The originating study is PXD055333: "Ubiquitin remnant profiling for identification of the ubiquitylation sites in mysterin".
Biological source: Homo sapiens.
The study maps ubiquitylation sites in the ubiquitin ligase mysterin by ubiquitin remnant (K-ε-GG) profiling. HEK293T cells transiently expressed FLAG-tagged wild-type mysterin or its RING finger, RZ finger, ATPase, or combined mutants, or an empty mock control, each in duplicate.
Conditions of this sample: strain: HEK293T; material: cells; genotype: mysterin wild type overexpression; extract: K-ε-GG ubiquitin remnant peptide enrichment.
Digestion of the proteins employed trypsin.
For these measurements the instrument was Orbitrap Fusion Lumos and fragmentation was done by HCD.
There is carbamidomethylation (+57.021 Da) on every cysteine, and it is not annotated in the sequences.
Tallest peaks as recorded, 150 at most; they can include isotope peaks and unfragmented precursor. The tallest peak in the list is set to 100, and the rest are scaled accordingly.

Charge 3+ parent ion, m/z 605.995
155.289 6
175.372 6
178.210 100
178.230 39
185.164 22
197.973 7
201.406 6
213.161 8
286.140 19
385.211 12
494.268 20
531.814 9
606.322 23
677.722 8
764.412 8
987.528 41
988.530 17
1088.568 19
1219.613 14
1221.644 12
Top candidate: VIDLGVMTPCDK[GG]ILK, leaning, 80%; VIDLGVMTPCDKILK[GG], doubtful, 10%
The fragments leave the site open.
Protein: Methionine synthase (MTR, Q99707)
Position in protein: 803-817
Species: Homo sapiens
Measured neutral mass: 1814.963 Da
What each peak is for the first candidate: 185.16 is a(2), 213.16 is b(2), 286.14 is int. DLG, 494.27 is y(7)++, 987.53 is y(7), 988.53 is y(7) iso1, 1088.57 is y(8), 1219.61 is y(9)